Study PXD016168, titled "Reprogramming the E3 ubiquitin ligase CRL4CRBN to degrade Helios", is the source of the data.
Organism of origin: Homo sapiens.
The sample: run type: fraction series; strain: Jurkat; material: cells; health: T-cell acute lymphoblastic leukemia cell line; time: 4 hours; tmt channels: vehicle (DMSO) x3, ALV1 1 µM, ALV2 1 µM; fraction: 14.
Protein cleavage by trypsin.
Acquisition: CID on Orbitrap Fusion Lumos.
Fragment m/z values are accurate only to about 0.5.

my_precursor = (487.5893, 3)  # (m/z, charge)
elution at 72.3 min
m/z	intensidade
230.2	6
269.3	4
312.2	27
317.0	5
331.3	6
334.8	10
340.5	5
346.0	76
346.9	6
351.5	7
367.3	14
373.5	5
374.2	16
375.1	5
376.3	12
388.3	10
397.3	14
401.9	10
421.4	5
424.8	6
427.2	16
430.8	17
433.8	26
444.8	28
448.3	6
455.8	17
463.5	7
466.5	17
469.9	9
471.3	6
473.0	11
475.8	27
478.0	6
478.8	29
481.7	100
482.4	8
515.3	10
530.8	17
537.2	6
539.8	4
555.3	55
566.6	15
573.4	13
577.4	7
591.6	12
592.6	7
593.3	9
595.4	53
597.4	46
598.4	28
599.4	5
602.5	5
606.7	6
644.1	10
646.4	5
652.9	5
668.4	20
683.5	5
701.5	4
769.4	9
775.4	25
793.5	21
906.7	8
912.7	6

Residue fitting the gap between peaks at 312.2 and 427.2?
Peak-to-peak difference 115.0; matches aspartate (D), residue mass 115.0.

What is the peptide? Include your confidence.
[TMT6plex]-MSFPTLQDHR
How sure: 99%

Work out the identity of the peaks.
y2 (312.2), y3 (427.2), y4 (555.3), y5 (668.4), y5²⁺ (334.8), y6 (769.4), y7²⁺ (433.8), b2 (448.3), b3 (595.4), b5 (793.5), b5²⁺ (397.3), b9²⁺ (644.1), y4-H2O (537.2), b3-H2O (577.4), b5-H2O (775.4), b5-H2O²⁺ (388.3), b6-H2O²⁺ (444.8), b8-H2O²⁺ (566.6), prec-H2O³⁺ (481.7)